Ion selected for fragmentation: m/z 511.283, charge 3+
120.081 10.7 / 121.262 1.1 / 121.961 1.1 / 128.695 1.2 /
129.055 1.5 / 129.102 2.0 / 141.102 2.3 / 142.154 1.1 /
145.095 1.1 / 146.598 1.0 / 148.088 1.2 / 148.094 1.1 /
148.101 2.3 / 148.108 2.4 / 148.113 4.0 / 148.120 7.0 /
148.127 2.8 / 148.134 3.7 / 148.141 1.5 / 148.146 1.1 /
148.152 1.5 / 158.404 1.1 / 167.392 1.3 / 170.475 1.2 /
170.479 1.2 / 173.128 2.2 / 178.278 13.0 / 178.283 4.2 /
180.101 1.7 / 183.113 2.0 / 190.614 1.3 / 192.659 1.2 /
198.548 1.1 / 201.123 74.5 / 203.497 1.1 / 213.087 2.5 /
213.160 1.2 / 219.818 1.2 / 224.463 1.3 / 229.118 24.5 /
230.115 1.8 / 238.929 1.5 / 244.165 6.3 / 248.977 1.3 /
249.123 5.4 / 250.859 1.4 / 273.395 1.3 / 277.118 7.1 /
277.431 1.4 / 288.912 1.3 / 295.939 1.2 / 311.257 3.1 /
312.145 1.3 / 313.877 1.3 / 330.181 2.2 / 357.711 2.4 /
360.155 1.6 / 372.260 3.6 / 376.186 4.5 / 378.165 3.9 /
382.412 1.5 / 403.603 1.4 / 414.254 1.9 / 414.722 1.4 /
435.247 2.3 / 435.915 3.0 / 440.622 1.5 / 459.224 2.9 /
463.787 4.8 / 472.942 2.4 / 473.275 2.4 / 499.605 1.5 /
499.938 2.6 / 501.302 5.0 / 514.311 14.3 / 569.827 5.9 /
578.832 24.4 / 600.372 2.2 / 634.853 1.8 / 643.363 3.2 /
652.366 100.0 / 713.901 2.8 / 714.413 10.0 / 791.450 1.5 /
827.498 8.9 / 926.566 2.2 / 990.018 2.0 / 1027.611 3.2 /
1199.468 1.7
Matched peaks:
y_2 +PK 244.165
y_3 +K 372.260
y_4 +E 501.302
y_5 +V 600.372
y_6 +N 714.413
y_6++ 357.711
y_7 +L 827.498
y_7++ 414.254
y_8 +V 926.566
y_8++ 463.787
y_9 +T 1027.611
y_9++ 514.311
y_10++ +E 578.832
y_11++ +F 652.366
y_11+++ 435.247
y_12+++ +L 472.942
b_2 +DL 229.118
b_3 +F 376.186
y_1-H2O 129.102
y_10-H2O++ 569.827
y_11-H2O++ 643.363
a_2 201.123
internal VL 213.160
internal FE-CO 249.123
internal FE 277.118
internal FET-H2O 360.155
internal FET 378.165
imm F 120.081
y_12+++ isotope 473.275
Peptide call: DLFETVLNVEKPK
Confidence: 99%
Not ruled out: none close
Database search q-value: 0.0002; Source protein: Glucose-6-phosphate isomerase (pgi, P80860); Neutral mass: 1530.827 Da; Order not shown by the fragments: P12-K13

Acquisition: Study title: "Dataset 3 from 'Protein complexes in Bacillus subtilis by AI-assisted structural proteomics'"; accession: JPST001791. Taxon: Bacillus subtilis subsp. subtilis str. 168. Conditions of this sample: strain: 168; material: cells, soluble proteome; treatment: in-cell crosslinking with DSSO; extract: crosslinked peptides enriched by cation exchange and size exclusion chromatography. Protein digestion was performed with trypsin. Tandem mass spectra were obtained on Orbitrap Fusion Lumos.